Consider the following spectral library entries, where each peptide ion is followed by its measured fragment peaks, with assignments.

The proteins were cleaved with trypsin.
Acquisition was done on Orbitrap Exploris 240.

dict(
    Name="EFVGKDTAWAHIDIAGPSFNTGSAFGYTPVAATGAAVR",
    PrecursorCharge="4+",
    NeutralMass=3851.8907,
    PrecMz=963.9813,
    MZ=np.array([1654.82, 1583.78, 1471.70, 1451.77, 1428.77, 1380.73, 1355.67, 1237.10, 1233.66, 1228.09, 1215.65, 1202.07, 1192.57, 1184.57, 1176.64, 1105.53, 1079.02, 1022.00, 1013.58, 1013.00, 1008.51, 969.55, 948.47, 939.46, 912.53, 856.93, 856.43, 827.91, 819.41, 815.48, 813.39, 795.38, 792.40, 789.71, 789.38, 778.40, 766.70, 766.38, 753.37, 747.37, 735.85, 726.85, 716.41, 678.34, 676.33, 645.37, 621.80, 574.33, 507.29, 503.23, 473.28, 456.77, 446.20, 345.22, 322.14, 277.12, 268.17, 265.12, 249.12, 216.10, 198.09, 197.13, 175.12, 169.13]),
    height=np.array([34, 25, 27, 28, 25, 154, 24, 39, 354, 32, 30, 31, 29, 26, 139, 41, 78, 64, 258, 58, 31, 30, 92, 94, 1000, 113, 95, 118, 40, 69, 37, 37, 64, 104, 43, 37, 46, 29, 94, 61, 109, 42, 226, 31, 24, 146, 46, 96, 46, 35, 76, 162, 33, 25, 36, 88, 33, 26, 54, 39, 32, 62, 55, 91]),
    label=["b15", "b14", "", "y15", "", "y14", "b12", "b24++", "y13", "b24-H2O++", "y13-H2O", "", "b23-H2O++", "", "y12", "b10", "b20++", "b19++", "", "b19-H2O++", "", "", "b18++", "b18-H2O++", "y10", "b16++ isotope", "b16++", "b15++", "b15-NH3++", "y9", "", "", "b14++", "", "", "", "", "", "b21+++", "", "b13++", "b13-H2O++", "y8", "b12++", "b6", "y7", "b11++", "y6", "y11++", "", "y5", "y10++", "PSFN internal", "y3", "GYT internal", "b2", "PVA internal", "YT internal", "a2", "NT internal", "NT-H2O internal", "PV internal", "y1", "PV-CO internal"]
)
ID confidence: 98%

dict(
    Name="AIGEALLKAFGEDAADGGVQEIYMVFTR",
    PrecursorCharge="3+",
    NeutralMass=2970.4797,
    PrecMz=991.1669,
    MZ=np.array([1585.76, 1514.73, 1470.75, 1404.73, 1399.70, 1387.74, 1342.69, 1319.71, 1302.67, 1285.68, 1246.64, 1219.64, 1202.61, 1189.62, 1186.59, 1170.57, 1169.58, 1168.59, 1162.62, 1132.58, 1131.57, 1117.58, 1074.57, 1058.53, 1049.55, 1017.55, 1014.60, 1013.52, 992.81, 983.51, 945.51, 936.46, 929.49, 888.45, 867.53, 835.42, 816.41, 668.40, 658.35, 653.34, 584.79, 555.31, 527.32, 522.30, 484.28, 442.23, 423.23, 371.19, 329.15, 276.17, 258.11, 242.15, 230.08, 227.82, 211.14, 210.03, 203.09, 201.12, 187.07, 185.13, 175.12, 171.11, 159.09, 157.13]),
    height=np.array([110, 271, 87, 87, 268, 91, 201, 109, 88, 154, 88, 110, 92, 92, 915, 99, 212, 98, 102, 145, 95, 97, 101, 642, 137, 106, 209, 109, 104, 122, 93, 123, 508, 169, 137, 111, 900, 119, 95, 359, 130, 299, 102, 280, 88, 149, 569, 249, 91, 176, 253, 161, 110, 1000, 90, 126, 329, 138, 96, 227, 322, 98, 158, 522]),
    label=["y14", "y13", "", "", "y12", "", "y11", "", "", "", "", "", "", "", "y9", "", "", "y9-H2O", "", "", "", "", "", "y8", "", "", "b10", "", "", "", "", "", "y7", "", "b9", "", "y6", "b7", "b13++", "y5", "y9-H2O++", "b6", "a6", "y4", "", "b5", "y3", "b4", "DGGV internal", "y2", "QE internal", "b3", "DGG internal", "", "", "", "", "", "GE internal", "b2", "y1", "IG internal", "", "a2"]
)
ID confidence: 99%

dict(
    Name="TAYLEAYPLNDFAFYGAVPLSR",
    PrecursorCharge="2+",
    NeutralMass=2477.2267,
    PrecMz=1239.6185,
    MZ=np.array([2073.99, 1901.98, 1900.95, 1830.95, 1829.95, 1666.86, 1660.32, 1472.76, 1456.73, 1447.71, 1408.65, 1391.68, 1380.70, 1376.69, 1342.68, 1272.65, 1251.56, 1234.57, 1231.17, 1227.66, 1222.64, 1186.56, 1175.55, 1098.54, 1094.51, 1081.58, 1080.59, 1044.54, 1023.47, 973.50, 894.43, 862.49, 699.42, 656.34, 649.32, 631.31, 527.29, 525.27, 506.28, 503.30, 472.29, 440.22, 412.19, 358.21, 336.16, 318.15, 314.17, 249.16, 245.13, 244.17, 243.13, 227.83, 227.81, 226.12, 212.10, 210.03, 203.08, 202.09, 201.12, 199.18, 185.09, 175.12, 173.09, 159.09]),
    height=np.array([134, 179, 96, 223, 176, 1000, 168, 116, 101, 107, 125, 216, 113, 127, 99, 104, 99, 157, 440, 205, 100, 91, 111, 110, 184, 98, 117, 130, 137, 240, 98, 95, 133, 105, 102, 181, 340, 106, 158, 92, 497, 125, 93, 127, 195, 94, 101, 108, 113, 152, 148, 726, 352, 97, 112, 173, 381, 117, 194, 171, 110, 385, 96, 222]),
    label=["", "", "y17", "y16 isotope", "y16", "y15", "", "", "y13", "", "", "", "", "", "y12", "", "", "b11-NH3", "", "y11", "", "", "", "", "", "", "y10", "", "", "", "", "y8", "y7", "", "b6", "b6-H2O", "", "", "", "", "y4", "PLND internal", "", "y3-NH3", "b3", "b3-H2O", "LEA internal", "", "y2-NH3", "", "", "", "", "", "", "", "", "", "", "", "", "y1", "b2", ""]
)
ID confidence: 99%

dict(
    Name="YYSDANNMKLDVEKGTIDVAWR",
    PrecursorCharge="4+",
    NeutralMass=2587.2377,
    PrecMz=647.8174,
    MZ=np.array([1126.50, 1122.61, 1121.60, 1045.59, 1035.51, 989.44, 983.42, 958.54, 938.00, 935.45, 917.48, 887.50, 870.93, 860.47, 839.43, 838.93, 835.42, 816.46, 815.95, 809.40, 808.42, 803.92, 793.39, 762.40, 761.90, 759.41, 754.71, 751.40, 716.42, 703.38, 687.36, 636.30, 588.35, 531.30, 523.29, 478.22, 475.27, 432.24, 428.26, 404.23, 330.11, 300.16, 299.14, 272.12, 260.16, 240.13, 229.12, 227.83, 227.82, 219.08, 218.15, 215.14, 203.08, 203.07, 201.12, 201.09, 187.14, 185.13, 175.12, 173.13, 173.09, 159.09, 157.13, 155.08]),
    height=np.array([136, 245, 245, 137, 184, 127, 140, 437, 112, 144, 720, 490, 418, 142, 253, 221, 165, 531, 141, 120, 112, 113, 110, 219, 184, 134, 216, 144, 110, 846, 127, 147, 492, 265, 109, 155, 336, 129, 210, 461, 122, 124, 835, 306, 110, 138, 132, 108, 307, 260, 340, 155, 273, 124, 222, 1000, 177, 129, 281, 186, 946, 535, 144, 297]),
    label=["", "", "", "y9", "", "", "", "", "y16++", "", "y8", "", "", "y7", "", "", "", "", "", "", "", "", "", "", "", "y6", "y20+++", "y13++", "", "", "y18+++", "", "", "y4", "y9++", "", "", "y3", "", "", "", "", "a2", "", "", "", "", "", "", "", "", "", "", "", "", "", "", "", "y1", "", "", "imm(W)", "", ""]
)
ID confidence: 99%